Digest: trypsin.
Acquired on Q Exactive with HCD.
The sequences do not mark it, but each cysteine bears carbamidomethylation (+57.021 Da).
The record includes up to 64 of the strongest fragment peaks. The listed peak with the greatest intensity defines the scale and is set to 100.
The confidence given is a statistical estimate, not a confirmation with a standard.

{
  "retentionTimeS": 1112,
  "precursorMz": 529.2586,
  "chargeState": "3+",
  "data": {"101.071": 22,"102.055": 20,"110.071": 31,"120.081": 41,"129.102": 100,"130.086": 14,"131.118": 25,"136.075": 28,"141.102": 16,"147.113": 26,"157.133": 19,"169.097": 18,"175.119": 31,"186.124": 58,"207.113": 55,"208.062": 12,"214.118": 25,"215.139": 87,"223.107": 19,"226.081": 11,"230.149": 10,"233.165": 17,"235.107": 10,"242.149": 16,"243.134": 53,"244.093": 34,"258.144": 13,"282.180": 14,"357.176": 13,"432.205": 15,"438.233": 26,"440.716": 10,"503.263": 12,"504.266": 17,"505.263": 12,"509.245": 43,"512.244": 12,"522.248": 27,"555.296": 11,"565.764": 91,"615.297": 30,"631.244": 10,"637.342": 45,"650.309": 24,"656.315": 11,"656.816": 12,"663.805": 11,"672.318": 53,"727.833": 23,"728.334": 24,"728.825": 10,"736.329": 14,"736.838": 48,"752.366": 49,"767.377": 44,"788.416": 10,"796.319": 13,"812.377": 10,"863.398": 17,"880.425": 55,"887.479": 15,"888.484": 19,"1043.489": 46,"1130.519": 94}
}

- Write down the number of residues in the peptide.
  Residue count: 13.

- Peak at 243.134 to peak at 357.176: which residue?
  Taking the difference yields 114.042, in agreement with asparagine (N), residue mass 114.043.

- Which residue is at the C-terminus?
  The residue is arginine (R).

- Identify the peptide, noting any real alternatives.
  1) IENVSYQDKGNYR	near certain

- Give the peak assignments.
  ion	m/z
y(1)	175.119
y(4)	509.245
y(5)	637.342
y(6)	752.366
y(7)	880.425
y(7)++	440.716
y(8)	1043.489
y(8)++	522.248
y(9)	1130.519
y(9)++	565.764
y(10)++	615.297
y(11)++	672.318
y(12)++	736.838
b(2)	243.134
b(3)	357.176
y(7)-NH3	863.398
y(7)-NH3++	432.205
y(11)-NH3++	663.805
y(12)-H2O++	727.833
b(4)-H2O	438.233
a(2)	215.139
internal-KG	186.124
internal-NV	214.118
internal-EN-H2O	226.081
internal-EN	244.093
imm. Q	101.071
imm. E	102.055
imm. Y	136.075
y(12)-H2O++ isotope	728.334

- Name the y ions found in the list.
  y1, y4, y5, y6, y7, y8, y9, y10, y11 and y12.